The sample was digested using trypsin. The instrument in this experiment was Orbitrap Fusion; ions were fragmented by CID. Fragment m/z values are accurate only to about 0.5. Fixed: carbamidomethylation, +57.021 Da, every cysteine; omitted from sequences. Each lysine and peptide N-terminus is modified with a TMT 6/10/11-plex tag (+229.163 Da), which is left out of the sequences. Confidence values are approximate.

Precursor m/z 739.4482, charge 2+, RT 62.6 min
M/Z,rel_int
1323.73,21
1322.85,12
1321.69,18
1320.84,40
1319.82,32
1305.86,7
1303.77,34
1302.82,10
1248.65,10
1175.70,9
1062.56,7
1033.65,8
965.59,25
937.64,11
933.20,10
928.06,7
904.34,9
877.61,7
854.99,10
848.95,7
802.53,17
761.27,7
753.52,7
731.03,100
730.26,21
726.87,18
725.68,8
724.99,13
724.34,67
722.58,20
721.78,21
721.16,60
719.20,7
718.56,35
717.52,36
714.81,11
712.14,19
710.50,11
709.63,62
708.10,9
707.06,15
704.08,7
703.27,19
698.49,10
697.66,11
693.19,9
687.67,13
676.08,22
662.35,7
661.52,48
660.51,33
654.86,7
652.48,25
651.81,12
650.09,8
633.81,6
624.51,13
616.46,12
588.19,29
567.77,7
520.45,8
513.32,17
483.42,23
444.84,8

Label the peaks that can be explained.
1303.77: b7, 965.59: b4, 483.42: b4^2, 730.26: parent-H2O^2, 802.53: b3, 513.32: y4, 1175.70: b6, 1033.65: y6, 567.77: y7^2, 1062.56: b5

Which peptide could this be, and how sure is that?
NTKYPIQR
Confidence in the match: 99%
Next best: n/a

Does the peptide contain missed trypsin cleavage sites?
No cut occurred after K3, so the count is 1.

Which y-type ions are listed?
y4, y6 and y7.